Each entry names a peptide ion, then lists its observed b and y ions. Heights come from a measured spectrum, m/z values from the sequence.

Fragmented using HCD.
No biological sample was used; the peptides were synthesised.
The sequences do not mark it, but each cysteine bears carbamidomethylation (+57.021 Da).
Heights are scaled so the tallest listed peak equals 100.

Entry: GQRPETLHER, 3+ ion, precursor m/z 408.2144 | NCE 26
> 175.119 34 = y1
> 221.114 51 = y3^2
> 277.656 15 = y4^2
> 304.162 30 = y2
> 335.169 6 = b6^2
> 342.188 13 = b3
> 441.220 100 = y3
> 441.227 100 = y7^2
> 519.278 13 = y8^2
> 554.305 15 = y4
> 568.284 28 = b5
> 655.352 7 = y5
> 669.331 34 = b6
> 782.416 21 = b7
> 784.395 5 = y6

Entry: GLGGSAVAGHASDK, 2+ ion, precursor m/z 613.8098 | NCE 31
> 147.113 12 = y1
> 171.113 28 = b2
> 228.134 8 = b3
> 262.140 4 = y2
> 285.156 8 = b4
> 349.172 12 = y3
> 372.188 10 = b5
> 420.209 14 = y4
> 428.220 5 = y9^2
> 443.225 15 = b6
> 471.736 15 = y10^2
> 500.246 23 = y11^2
> 528.757 87 = y12^2
> 542.293 6 = b7
> 557.268 11 = y5
> 585.299 14 = y13^2
> 685.326 100 = y7
> 784.395 60 = y8
> 807.411 4 = b10
> 855.432 44 = y9
> 942.464 22 = y10
> 999.485 13 = y11
> 1056.507 65 = y12

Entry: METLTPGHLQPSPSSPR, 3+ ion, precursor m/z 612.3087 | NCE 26
> 261.090 27 = b2
> 362.138 12 = b3
> 364.190 4 = y7^2
> 475.222 1 = b4
> 543.289 8 = y5
> 553.291 2 = y10^2
> 554.776 1 = b10^2
> 576.270 3 = b5
> 581.802 3 = y11^2
> 630.321 62 = y6
> 630.328 62 = y12^2
> 680.852 50 = y13^2
> 727.373 22 = y7
> 737.394 19 = y14^2
> 787.918 100 = y15^2
> 852.439 21 = y16^2
> 855.432 6 = y8
> 867.403 1 = b8
> 968.516 2 = y9
> 1259.649 4 = y12

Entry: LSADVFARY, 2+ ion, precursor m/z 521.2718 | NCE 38
> 182.081 9 = y1
> 201.123 60 = b2
> 272.160 2 = b3
> 278.648 1 = y4^2
> 328.182 1 = y5^2
> 338.182 14 = y2
> 387.187 16 = b4
> 409.219 35 = y3
> 486.256 1 = b5
> 556.288 93 = y4
> 655.356 100 = y5
> 770.383 58 = y6
> 841.420 76 = y7
> 928.452 94 = y8

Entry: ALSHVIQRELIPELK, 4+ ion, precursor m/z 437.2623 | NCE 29
> 147.113 100 = y1
> 185.128 12 = b2
> 243.650 21 = y4^2
> 260.197 90 = y2
> 272.160 3 = b3
> 345.530 3 = b9^3
> 389.239 22 = y3
> 409.219 2 = b4
> 453.269 4 = b8^2
> 453.270 4 = b12^3
> 486.292 61 = y4
> 492.296 33 = y12^3
> 508.288 3 = b5
> 517.791 53 = b9^2
> 521.307 39 = y13^3
> 559.002 15 = y14^3
> 563.335 8 = y9^2
> 574.333 39 = b10^2
> 599.376 3 = y5
> 619.877 19 = y10^2
> 630.875 4 = b11^2
> 669.411 38 = y11^2
> 1147.658 2 = b10

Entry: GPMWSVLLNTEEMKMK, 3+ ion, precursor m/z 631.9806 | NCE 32
> 147.113 27 = y1
> 155.081 88 = b2
> 286.122 33 = b3
> 537.289 40 = y4
> 618.820 53 = y10^2
> 711.870 46 = y12^2
> 804.910 40 = y13^2
> 896.422 56 = y7
> 1010.465 100 = y8
> 1123.549 46 = y9
> 1236.633 50 = y10

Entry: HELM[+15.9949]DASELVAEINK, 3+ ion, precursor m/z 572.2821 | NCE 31
> 131.081 7 = y2^2
> 147.113 13 = y1
> 261.156 37 = y2
> 264.118 12 = b4^2
> 267.109 10 = b2
> 321.631 20 = b5^2
> 337.198 6 = y6^2
> 357.150 13 = b6^2
> 374.240 25 = y3
> 380.193 11 = b3
> 393.740 1 = y7^2
> 400.666 9 = b7^2
> 465.187 4 = b8^2
> 503.282 24 = y4
> 521.729 6 = b9^2
> 527.228 12 = b4
> 571.263 2 = b10^2
> 574.320 100 = y5
> 606.782 1 = b11^2
> 642.255 59 = b5
> 673.388 78 = y6
> 713.292 35 = b6
> 786.472 36 = y7
> 800.324 14 = b7
> 915.515 10 = y8
> 929.367 62 = b8
> 1002.547 13 = y9
> 1042.451 23 = b9
> 1141.519 1 = b10

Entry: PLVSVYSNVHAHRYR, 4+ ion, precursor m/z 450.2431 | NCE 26
> 175.119 8 = y1
> 211.144 31 = b2
> 310.213 9 = b3
> 351.693 9 = y5^2
> 380.532 8 = y9^3
> 397.245 9 = b4
> 420.223 29 = y6^2
> 434.887 13 = y10^3
> 469.757 14 = y7^2
> 496.920 5 = y12^3
> 526.779 27 = y8^2
> 529.943 3 = y13^3
> 570.294 100 = y9^2
> 651.826 61 = y10^2
> 652.841 10 = b12^2
> 701.360 24 = y11^2
> 744.876 56 = y12^2

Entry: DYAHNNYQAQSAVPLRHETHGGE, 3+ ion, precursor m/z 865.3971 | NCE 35
> 148.060 12 = y1
> 205.082 2 = y2
> 262.103 6 = y3
> 279.098 37 = b2
> 350.135 8 = b3
> 399.162 52 = y4
> 439.675 12 = b7^2
> 461.710 3 = y8^2
> 487.194 37 = b4
> 500.210 26 = y5
> 503.704 18 = b8^2
> 539.223 19 = b9^2
> 566.778 47 = y10^2
> 601.237 24 = b5
> 603.252 6 = b10^2
> 616.313 12 = y11^2
> 629.253 15 = y6
> 646.768 9 = b11^2
> 651.831 3 = y12^2
> 695.347 5 = y13^2
> 715.279 26 = b6
> 759.376 5 = y14^2
> 766.311 12 = y7
> 794.895 10 = y15^2
> 858.924 4 = y16^2
> 878.343 27 = b7
> 914.940 4 = b16^2
> 922.413 6 = y8
> 940.456 6 = y17^2
> 983.469 2 = b17^2
> 997.477 7 = y18^2
> 1006.401 21 = b8
> 1035.497 4 = y9
> 1047.991 3 = b18^2
> 1054.499 13 = y19^2
> 1077.438 18 = b9
> 1098.515 4 = b19^2
> 1132.549 100 = y10
> 1205.497 4 = b10
> 1231.618 11 = y11
> 1302.655 7 = y12
> 1363.566 2 = b12
> 1389.687 8 = y13

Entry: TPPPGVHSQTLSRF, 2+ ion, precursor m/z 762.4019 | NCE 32
> 199.108 20 = b2
> 296.160 7 = b3
> 488.254 3 = y8^2
> 566.299 2 = y10^2
> 614.825 22 = y11^2
> 623.351 2 = y5
> 663.352 100 = y12^2
> 711.878 43 = y13^2
> 838.442 7 = y7
> 975.501 12 = y8
> 1131.591 5 = y10
> 1228.643 27 = y11
> 1325.696 47 = y12

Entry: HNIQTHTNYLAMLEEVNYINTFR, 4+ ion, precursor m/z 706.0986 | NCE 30
> 175.119 4 = y1
> 252.109 3 = b2
> 322.187 4 = y2
> 325.685 1 = y5^2
> 365.193 1 = b3
> 407.216 1 = y6^2
> 408.204 1 = b10^3
> 416.707 1 = b7^2
> 423.235 5 = y3
> 431.883 1 = b11^3
> 464.238 1 = y7^2
> 473.728 3 = b8^2
> 475.563 1 = b12^3
> 493.252 1 = b4
> 513.258 2 = b13^3
> 513.772 1 = y8^2
> 537.278 30 = y4
> 555.260 16 = b9^2
> 556.272 5 = b14^3
> 594.299 1 = b5
> 599.286 1 = b15^3
> 611.802 22 = b10^2
> 647.320 100 = b11^2
> 650.362 35 = y5
> 670.323 1 = b17^3
> 699.357 4 = y11^2
> 712.841 50 = b12^2
> 724.677 3 = b18^3
> 731.358 1 = b6
> 769.383 18 = b13^2
> 813.425 20 = y6
> 832.406 1 = b7
> 833.904 21 = b14^2
> 898.425 17 = b15^2
> 927.468 34 = y7
> 946.449 1 = b8
> 947.959 2 = b16^2
> 1004.981 2 = b17^2
> 1026.537 6 = y8
> 1086.513 1 = b18^2
> 1109.512 1 = b9
> 1155.579 3 = y9
> 1222.596 2 = b10
> 1250.600 1 = b21^2
> 1284.622 2 = y10
> 1285.639 1 = y21^2
> 1293.633 3 = b11
> 1397.706 1 = y11
> 1424.674 2 = b12
> 1537.758 1 = b13